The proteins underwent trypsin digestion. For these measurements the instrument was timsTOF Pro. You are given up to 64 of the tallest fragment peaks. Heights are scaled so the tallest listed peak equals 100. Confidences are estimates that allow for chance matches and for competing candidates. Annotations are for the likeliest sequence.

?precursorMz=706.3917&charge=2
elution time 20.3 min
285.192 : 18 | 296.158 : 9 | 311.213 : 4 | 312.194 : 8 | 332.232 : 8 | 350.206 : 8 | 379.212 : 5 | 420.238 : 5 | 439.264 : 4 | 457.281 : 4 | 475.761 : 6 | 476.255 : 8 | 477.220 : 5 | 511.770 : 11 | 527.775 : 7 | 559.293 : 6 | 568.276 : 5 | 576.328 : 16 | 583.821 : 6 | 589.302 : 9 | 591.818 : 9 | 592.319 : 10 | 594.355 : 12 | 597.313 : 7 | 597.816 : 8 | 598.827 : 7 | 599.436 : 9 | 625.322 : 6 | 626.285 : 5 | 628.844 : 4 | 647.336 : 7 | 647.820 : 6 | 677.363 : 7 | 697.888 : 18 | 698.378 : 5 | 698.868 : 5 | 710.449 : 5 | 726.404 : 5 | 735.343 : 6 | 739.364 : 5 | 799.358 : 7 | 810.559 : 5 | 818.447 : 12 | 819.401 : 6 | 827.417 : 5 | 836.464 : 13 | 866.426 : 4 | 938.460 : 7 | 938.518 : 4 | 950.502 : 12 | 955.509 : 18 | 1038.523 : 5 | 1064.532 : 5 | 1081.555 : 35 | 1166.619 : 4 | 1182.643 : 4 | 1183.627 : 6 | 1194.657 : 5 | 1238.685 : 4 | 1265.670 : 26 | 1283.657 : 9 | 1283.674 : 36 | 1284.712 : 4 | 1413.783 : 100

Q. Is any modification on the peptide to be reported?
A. None.

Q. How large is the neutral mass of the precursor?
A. Computed: 1410.769 Da. Method: (m/z − 1.00728) × 2.

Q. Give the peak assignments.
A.
  576.328 y6
  818.447 y8 +LE
  955.509 y9 +H
  1182.643 y11 +VQ
  591.818 y11^2
  1283.674 y12 +T
  457.281 b4
  836.464 b7 +HLE
  950.502 b9 +GG
  475.761 b9^2
  1081.555 b10 +M
  597.816 b11^2 +L
  1265.670 b12 +A
  559.293 y6-17
  938.460 y9-17
  311.213 b3-18
  312.194 b3-17
  439.264 b4-18
  1064.532 b10-17
  589.302 b11-17^2
  697.888 precursor-17^2
  379.212 internal-QHL
  592.319 y11^2 M+1

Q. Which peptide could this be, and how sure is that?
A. KTVQHLEGGMLAK
Estimated confidence: 99%

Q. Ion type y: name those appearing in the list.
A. y6, y8, y9, y11 and y12.

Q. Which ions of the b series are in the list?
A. b4, b7, b9, b10, b11 and b12.

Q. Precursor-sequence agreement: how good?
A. We calculate m/z 706.3899, so the error is +2.5 ppm.

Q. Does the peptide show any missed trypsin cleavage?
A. The count is 1, after K1.